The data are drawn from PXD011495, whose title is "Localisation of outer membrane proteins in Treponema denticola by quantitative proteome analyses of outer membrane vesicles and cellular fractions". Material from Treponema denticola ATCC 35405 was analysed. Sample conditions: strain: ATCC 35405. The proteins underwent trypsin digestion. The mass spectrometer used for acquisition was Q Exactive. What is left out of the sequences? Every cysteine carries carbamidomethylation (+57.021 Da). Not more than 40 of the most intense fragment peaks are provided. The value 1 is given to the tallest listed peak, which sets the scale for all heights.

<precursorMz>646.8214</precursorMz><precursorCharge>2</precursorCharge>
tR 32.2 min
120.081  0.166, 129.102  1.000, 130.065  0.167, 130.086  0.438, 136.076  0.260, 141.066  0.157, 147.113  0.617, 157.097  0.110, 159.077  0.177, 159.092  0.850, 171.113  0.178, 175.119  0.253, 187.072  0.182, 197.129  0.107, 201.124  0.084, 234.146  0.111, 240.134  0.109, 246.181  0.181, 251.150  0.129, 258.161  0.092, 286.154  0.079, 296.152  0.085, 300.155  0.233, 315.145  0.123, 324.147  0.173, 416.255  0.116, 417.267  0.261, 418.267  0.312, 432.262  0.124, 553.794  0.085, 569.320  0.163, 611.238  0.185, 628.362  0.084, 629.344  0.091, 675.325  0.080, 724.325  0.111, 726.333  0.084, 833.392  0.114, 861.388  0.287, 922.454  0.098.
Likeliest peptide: ADTGEHIHWVK
Chance of being right: 99%
Modified residues: none; Molecular formula: C58H85N17O17; Calculated monoisotopic mass: 1291.6309 Da; Matched intensity: 61%; Bonds covered: 6 of 10; Source protein: prolyl oligopeptidase (TDE_1195, Q73NF8); Location: 158-168; Taxon: Treponema denticola
Ions assigned: y1-H2O+ at 129.102; y1-NH3+ at 130.086; y1+ at 147.113; a2+ at 159.077; imm. W at 159.092; b2+ at 187.072; y2+ at 246.181; int. HI at 251.150; int. WV-CO at 258.161; int. WV at 286.154; int. HW-CO at 296.152; int. HW at 324.147; y3+ at 432.262; y9++ at 553.794; y4+ at 569.320; b6+ at 611.238; b7+ at 724.325; a8+ at 833.392; b8+ at 861.388